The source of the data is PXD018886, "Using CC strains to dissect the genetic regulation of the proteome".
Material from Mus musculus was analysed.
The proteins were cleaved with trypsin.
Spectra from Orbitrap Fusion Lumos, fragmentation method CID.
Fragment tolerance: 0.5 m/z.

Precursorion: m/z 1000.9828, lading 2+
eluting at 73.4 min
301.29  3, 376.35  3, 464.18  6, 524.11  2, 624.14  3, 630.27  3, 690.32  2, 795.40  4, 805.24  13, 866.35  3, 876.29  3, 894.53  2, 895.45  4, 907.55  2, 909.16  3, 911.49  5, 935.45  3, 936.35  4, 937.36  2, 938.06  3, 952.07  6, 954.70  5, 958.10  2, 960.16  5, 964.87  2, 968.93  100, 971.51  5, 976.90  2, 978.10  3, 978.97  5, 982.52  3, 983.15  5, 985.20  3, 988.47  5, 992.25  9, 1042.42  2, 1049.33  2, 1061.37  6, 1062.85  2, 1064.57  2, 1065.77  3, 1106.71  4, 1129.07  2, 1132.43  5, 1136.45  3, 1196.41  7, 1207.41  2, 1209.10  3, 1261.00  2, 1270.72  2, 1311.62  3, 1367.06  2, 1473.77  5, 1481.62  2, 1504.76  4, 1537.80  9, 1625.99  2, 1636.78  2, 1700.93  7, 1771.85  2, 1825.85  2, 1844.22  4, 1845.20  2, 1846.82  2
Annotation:
376.35 → y1 +K[+229.1629]
1049.33 → y6
1196.41 → y7 +F
1311.62 → y8 +D
1537.80 → y10 +PE
301.29 → b1 +[+229.1629]-A
464.18 → b2 +Y
690.32 → b4 +PE
805.24 → b5 +D
Leading candidate: [+229.1629]-AYPEDFYTM[+15.9949]MMK[+229.1629] - 45%; [+229.1629]-AYPEDFYTMM[+15.9949]MK[+229.1629] - 30%; [+229.1629]-AYPEDFYTMMM[+15.9949]K[+229.1629] - 20%
Positional isomers that this scan does not fully resolve.
Organism: Mus musculus